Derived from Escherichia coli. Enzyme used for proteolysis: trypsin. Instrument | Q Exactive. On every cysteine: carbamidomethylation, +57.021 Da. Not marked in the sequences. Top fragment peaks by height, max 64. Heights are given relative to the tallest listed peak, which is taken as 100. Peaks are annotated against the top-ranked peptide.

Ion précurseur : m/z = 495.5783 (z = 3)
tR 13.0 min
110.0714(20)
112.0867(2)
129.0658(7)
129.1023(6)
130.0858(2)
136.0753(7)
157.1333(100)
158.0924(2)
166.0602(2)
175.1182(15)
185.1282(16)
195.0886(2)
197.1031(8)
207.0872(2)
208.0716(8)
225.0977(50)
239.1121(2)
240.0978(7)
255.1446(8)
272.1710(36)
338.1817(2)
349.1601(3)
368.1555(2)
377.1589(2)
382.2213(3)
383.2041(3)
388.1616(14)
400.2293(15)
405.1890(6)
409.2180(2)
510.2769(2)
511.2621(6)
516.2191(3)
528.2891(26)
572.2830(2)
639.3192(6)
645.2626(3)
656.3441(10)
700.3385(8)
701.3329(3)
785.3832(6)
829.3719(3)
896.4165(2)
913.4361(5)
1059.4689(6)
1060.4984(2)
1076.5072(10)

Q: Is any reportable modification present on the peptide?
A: None.

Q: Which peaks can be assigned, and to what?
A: 175.1182 y1 +R, 272.1710 y2 +P, 400.2293 y3 +Q, 528.2891 y4 +Q, 656.3441 y5 +Q, 785.3832 y6 +E, 913.4361 y7 +Q, 1076.5072 y8 +Y, 185.1282 b2 +AI, 409.2180 b4 +SH, 572.2830 b5 +Y, 700.3385 b6 +Q, 829.3719 b7 +E, 158.0924 y1-NH3, 255.1446 y2-NH3, 382.2213 y3-H2O, 383.2041 y3-NH3, 510.2769 y4-H2O, 511.2621 y4-NH3, 639.3192 y5-NH3, 896.4165 y7-NH3, 157.1333 a2, 197.1031 internal-SH-CO, 207.0872 internal-SH-H2O, 225.0977 internal-SH, 338.1817 internal-ISH, 388.1616 internal-SHY, 516.2191 internal-SHYQ, 110.0714 Imm-H, 112.0867 Imm-R-NH3, 136.0753 Imm-Y

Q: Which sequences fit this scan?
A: AISHYQEQQQPR, 0.99

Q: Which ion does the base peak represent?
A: The ion at m/z 157.1333 is a2, corresponding to the first 2 residues (AI), charge 1+, minus CO.

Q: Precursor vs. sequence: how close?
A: Theoretical m/z 495.5795; mass error -2.5 ppm.

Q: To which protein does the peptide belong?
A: DNA-binding transcriptional regulator NtrC (glnG, P0AFB9), residues 118 to 129.

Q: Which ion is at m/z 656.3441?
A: Ion y5 is the peak at m/z 656.3441: the last 5 residues (QQQPR), charge 1+.